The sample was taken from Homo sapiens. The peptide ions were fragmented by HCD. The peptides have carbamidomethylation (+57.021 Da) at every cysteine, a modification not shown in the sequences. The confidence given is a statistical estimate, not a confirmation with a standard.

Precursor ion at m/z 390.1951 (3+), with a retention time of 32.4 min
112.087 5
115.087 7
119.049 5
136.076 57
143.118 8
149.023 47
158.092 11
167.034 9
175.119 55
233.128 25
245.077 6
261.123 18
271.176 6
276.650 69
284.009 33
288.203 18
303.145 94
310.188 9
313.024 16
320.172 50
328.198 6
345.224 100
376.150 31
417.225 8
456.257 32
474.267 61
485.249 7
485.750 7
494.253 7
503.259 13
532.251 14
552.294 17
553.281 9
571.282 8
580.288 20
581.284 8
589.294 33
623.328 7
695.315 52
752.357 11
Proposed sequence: YRPYDEGLR - confident, 99%
Mods: none; Precursor mass error: -3.2 ppm; Explained intensity: 76%; Backbone bonds with an ion: 8 of 8; Neutral mass: 1167.563 Da; Residues whose order the peaks leave open: none
Assignments:
112.087 5 imm. R-NH3
115.087 7 unknown
119.049 5 unknown
136.076 57 imm. Y
143.118 8 unknown
149.023 47 unknown
158.092 11 y1-NH3
167.034 9 unknown
175.119 55 y1
233.128 25 internal-PY-CO
245.077 6 internal-DE
261.123 18 internal-PY
271.176 6 y2-NH3
276.650 69 unknown
284.009 33 unknown
288.203 18 y2
303.145 94 b2-NH3
310.188 9 unknown
313.024 16 unknown
320.172 50 b2
328.198 6 y3-NH3
345.224 100 y3
376.150 31 internal-PYD
417.225 8 b3
456.257 32 y4-H2O
474.267 61 y4
485.249 7 unknown
485.750 7 unknown
494.253 7 y8-H2O++
503.259 13 y8++
532.251 14 internal-RPYD
552.294 17 a4
553.281 9 unknown
571.282 8 y5-H2O
580.288 20 b4
581.284 8 unknown
589.294 33 y5
623.328 7 unknown
695.315 52 b5
752.357 11 y6